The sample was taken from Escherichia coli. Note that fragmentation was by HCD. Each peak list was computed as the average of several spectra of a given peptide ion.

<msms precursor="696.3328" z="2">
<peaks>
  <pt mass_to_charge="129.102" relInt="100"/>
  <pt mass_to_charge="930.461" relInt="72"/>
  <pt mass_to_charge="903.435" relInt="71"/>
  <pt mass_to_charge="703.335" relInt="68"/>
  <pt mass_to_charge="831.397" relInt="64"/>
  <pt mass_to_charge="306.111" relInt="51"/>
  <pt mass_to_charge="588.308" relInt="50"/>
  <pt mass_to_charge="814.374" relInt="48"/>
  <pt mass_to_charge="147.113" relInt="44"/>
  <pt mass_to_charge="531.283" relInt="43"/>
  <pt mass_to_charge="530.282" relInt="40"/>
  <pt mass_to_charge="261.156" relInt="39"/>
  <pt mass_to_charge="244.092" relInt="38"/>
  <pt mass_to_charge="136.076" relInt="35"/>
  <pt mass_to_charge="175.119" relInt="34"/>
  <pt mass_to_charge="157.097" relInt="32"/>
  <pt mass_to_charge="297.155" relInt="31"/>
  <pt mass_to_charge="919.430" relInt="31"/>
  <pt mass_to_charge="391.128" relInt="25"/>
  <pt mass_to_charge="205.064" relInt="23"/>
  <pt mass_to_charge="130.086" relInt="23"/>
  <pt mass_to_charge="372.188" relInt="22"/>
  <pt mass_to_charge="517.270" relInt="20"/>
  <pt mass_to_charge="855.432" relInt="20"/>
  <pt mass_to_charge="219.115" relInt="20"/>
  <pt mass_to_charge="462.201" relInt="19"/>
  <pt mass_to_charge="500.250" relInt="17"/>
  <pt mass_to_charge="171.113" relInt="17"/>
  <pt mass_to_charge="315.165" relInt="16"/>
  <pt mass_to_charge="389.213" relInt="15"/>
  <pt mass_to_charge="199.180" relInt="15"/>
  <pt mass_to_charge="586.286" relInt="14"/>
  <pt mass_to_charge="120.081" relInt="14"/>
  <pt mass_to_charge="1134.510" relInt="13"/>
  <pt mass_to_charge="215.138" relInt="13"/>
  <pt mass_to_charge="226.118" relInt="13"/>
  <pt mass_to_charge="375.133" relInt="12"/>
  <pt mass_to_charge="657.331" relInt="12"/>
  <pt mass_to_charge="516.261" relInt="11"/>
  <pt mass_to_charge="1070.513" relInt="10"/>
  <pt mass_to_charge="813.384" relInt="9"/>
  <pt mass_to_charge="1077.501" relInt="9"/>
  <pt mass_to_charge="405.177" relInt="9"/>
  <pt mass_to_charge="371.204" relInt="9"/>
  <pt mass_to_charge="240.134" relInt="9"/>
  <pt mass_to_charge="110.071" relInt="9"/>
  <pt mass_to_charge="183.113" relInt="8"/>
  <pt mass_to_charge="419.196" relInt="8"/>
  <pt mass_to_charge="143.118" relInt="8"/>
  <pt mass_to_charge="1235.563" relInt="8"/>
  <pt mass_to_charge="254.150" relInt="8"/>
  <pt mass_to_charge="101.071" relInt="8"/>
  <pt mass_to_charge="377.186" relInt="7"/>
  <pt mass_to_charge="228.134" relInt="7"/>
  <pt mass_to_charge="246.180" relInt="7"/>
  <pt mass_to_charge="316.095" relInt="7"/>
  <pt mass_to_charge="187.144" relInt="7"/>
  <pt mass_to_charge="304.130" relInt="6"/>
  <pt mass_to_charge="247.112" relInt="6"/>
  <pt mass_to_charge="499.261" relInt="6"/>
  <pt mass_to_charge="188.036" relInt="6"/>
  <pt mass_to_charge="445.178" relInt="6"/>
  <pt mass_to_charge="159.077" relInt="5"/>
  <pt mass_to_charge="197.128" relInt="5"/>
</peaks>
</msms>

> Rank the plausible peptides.
[+43.0058]-LTGM[+15.9949]VQDAQQNK
Estimated probability: 99%

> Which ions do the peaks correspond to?
a1 at 129.102, y8 at 930.461, y6 at 703.335, y7 at 831.397, TGM[+15.9949] internal at 306.111, y5 at 588.308, y7-NH3 at 814.374, y1 at 147.113, y2 at 261.156, QD internal at 244.092, b1 at 157.097, b3-H2O at 297.155, GM[+15.9949] internal at 205.064, y1-NH3 at 130.086, y3-NH3 at 372.188, y4 at 517.270, M[+15.9949]V-CO internal at 219.115, b4 at 462.201, y4-NH3 at 500.250, b3 at 315.165, y3 at 389.213, y10 at 1134.510, y10-CH4SO at 1070.513, y7-H2O at 813.384, y9 at 1077.501, TGM[+15.9949]V internal at 405.177, y3-H2O at 371.204, b2-H2O at 240.134, y11 at 1235.563, imm(Q) at 101.071, VQ internal at 228.134, GM[+15.9949]V internal at 304.130, M[+15.9949]V internal at 247.112, y4-H2O at 499.261, TG internal at 159.077